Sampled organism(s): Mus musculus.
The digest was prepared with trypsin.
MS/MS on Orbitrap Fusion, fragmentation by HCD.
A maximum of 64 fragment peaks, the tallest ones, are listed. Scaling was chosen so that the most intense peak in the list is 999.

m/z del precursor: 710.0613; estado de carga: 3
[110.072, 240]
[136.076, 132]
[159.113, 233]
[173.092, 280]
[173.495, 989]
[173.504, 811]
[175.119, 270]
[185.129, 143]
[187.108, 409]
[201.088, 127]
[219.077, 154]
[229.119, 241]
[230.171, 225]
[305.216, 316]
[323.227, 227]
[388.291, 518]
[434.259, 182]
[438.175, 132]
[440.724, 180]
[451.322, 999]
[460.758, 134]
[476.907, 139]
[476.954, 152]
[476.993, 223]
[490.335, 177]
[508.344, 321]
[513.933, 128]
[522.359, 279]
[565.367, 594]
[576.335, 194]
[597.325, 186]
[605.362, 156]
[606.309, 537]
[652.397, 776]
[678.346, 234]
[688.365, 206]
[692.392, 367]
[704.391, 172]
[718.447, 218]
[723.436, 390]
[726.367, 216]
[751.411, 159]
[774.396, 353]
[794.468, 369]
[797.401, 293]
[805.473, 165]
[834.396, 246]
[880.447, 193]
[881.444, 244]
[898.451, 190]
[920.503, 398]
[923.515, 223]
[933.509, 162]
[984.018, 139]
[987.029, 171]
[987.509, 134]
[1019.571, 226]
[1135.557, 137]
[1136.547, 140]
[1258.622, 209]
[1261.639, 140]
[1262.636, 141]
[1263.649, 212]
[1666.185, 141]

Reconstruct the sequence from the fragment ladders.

Taking the precursor at m/z 710.0613 with its charge of 3+, we get a neutral mass of 2127.162 Da.

y series, C-terminal residue first, counted from water plus a proton (19.018):
y1 451.322: +432.304 = K(+304.21)
y2 508.344: +57.022 = G
y3 565.367: +57.023 = G
y4 652.397: +87.030 = S
y5 723.436: +71.039 = A
y6 794.468: +71.032 = A
y7 923.515: +129.047 = E
Delta mass, final y ion to intact peptide (MH+): 1204.65 = a stretch that the mass alone does not identify

b ladder, starting at 1.007 for a proton, read from the N-terminus:
b(n) 692.392: +691.385 = a stretch that the mass alone does not identify
b(n) 805.473: +113.081 = L/I
b(n) 920.503: +115.030 = D
b(n) 1019.571: +99.068 = V

b 1019.571 plus y 923.515 differs from the neutral mass plus two protons by 186.09 = a gap consistent with W, or S + V

From these steps alone: [gap 691.385]LDV[gap 186.09]EAASGGK[+304.2071]. Any L could be I.

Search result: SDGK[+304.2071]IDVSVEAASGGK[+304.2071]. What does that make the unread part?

The gap of 691.385 is SDGK[+304.2071], calculated 691.383.
The gap of 186.09 is SV, calculated 186.100.
The whole peptide comes to 2127.167 Da, against 2127.162 measured.

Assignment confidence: 0.99
Explained peaks:
  451.322 y1
  652.397 y4
  565.367 y3
  920.503 b6
  723.436 y5
  794.468 y6
  692.392 b4
  508.344 y2
  305.216 intact tag
  1019.571 b7
  923.515 y7
  718.447 internal DGK[+304.2071]I
  490.335 y2-H2O
  704.391 precursor-NH3³⁺
  805.473 b5
  605.362 internal DGK[+304.2071]
  460.758 b6²⁺